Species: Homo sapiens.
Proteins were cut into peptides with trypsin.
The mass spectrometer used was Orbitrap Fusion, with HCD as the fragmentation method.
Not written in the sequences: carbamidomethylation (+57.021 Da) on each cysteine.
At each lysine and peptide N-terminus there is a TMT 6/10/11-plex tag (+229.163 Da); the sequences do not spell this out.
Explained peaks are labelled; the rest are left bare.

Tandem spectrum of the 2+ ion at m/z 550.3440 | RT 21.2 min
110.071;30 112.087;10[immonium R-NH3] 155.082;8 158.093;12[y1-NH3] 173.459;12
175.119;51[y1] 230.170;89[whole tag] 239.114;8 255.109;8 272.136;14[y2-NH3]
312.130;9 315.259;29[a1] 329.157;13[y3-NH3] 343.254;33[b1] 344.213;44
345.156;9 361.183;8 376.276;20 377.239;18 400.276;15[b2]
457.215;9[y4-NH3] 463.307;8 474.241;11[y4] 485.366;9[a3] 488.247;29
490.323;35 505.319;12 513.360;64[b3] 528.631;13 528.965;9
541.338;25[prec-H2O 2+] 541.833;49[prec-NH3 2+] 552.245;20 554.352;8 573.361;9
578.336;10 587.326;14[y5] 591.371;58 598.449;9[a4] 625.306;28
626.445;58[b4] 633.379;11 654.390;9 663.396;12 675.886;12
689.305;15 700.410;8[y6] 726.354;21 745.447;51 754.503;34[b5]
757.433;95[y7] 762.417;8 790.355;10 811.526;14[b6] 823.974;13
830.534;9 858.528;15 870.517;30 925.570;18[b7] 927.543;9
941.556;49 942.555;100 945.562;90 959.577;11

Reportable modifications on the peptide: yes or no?
No, none.

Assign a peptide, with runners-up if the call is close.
{"IGLIQGNR": 0.99}